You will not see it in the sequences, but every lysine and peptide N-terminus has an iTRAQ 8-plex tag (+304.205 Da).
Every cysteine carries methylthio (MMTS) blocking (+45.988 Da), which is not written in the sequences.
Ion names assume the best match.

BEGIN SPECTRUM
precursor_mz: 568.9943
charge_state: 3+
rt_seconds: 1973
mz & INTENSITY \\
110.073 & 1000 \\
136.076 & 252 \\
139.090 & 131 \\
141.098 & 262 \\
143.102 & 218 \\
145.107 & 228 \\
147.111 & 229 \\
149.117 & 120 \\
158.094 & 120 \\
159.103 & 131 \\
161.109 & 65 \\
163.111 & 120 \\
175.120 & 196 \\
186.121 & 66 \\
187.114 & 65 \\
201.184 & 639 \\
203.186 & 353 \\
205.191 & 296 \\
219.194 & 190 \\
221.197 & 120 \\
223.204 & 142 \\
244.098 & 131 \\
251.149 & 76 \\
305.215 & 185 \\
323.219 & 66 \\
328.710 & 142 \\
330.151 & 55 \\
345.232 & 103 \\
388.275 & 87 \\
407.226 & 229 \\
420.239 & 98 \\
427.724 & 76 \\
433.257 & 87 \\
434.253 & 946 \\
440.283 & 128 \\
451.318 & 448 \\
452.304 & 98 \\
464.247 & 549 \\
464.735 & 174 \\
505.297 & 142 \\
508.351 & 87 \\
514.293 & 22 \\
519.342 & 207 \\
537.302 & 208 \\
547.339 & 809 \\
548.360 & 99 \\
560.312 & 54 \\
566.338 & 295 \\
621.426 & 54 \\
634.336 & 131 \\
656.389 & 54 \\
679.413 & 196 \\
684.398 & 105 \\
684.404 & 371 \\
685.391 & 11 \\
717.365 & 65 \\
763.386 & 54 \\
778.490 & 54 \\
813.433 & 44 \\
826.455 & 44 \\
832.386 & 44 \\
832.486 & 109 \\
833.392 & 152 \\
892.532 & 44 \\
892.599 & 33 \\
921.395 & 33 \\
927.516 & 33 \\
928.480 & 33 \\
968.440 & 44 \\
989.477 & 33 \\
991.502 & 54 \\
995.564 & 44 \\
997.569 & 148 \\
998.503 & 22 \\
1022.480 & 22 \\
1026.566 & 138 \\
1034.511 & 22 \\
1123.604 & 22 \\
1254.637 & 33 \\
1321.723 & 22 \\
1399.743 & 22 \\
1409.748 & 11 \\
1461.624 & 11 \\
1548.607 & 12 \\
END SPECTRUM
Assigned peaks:
110.07	Imm-H
305.22	whole tag
407.23	b4++
434.25	b1
451.32	y1
464.25	b5++
519.34	a2
547.34	b2
566.34	y2
684.40	b3
778.49	y4
813.43	b4
892.53	y5
1026.57	b6
Hits: {"ELHENVLDK": 0.99}
Calculated monoisotopic mass: 1703.9668 Da; Precursor error: -3.3 ppm; Explained intensity: 39%; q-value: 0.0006; Species: Homo sapiens

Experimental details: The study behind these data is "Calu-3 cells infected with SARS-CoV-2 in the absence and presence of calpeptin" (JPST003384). The analysed material came from Homo sapiens. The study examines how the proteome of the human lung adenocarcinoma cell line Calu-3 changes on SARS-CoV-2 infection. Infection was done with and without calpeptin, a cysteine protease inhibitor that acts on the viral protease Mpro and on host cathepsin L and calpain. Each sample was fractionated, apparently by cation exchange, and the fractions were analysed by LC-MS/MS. The sample: strain: Calu-3; material: cells. The protein sample was treated with trypsin for digestion. Instrument for these spectra: TripleTOF 5600.